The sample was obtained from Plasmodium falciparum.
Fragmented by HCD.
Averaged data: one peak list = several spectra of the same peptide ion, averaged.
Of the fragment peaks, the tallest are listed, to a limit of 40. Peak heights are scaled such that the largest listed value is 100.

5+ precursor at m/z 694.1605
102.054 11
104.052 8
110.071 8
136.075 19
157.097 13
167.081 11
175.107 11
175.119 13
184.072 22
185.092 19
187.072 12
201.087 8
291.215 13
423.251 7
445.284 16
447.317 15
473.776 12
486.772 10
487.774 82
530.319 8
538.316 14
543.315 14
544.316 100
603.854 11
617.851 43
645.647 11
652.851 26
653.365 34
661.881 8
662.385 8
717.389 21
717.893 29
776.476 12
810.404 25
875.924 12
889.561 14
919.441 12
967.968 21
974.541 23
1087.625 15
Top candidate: (+144.10)-K(+144.10)EELGELFAQVPSMGEEGGDADLSIEK(+144.10)R - 99%
Modified residues: an iTRAQ 4-plex tag on the N-terminus, an iTRAQ 4-plex tag on K1 and an iTRAQ 4-plex tag on K27; Calculated monoisotopic mass: 3465.7663 Da; Matched intensity: 74%; Cleavages seen: 15 of 27; Residues whose order the peaks leave open: K1-G5, Q10-V11, G15-E17, G18-D20, A21-D22, S24-E26
Fragment matches: 175.12 y1, 447.32 y2, 776.48 y5, 889.56 y6, 445.28 y6^2+, 538.32 y8^2+, 652.85 y11^2+, 810.40 y14^2+, 875.92 y15^2+, 919.44 y16^2+, 967.97 y17^2+, 645.65 y17^3+, 423.25 b5^2+, 974.54 b6, 487.77 b6^2+, 1087.63 b7, 544.32 b7^2+, 617.85 b8^2+, 653.37 b9^2+, 157.10 int PS-28, 167.08 int PS-18, 185.09 int PS, 187.07 int GE, 102.05 immonium E, 104.05 immonium M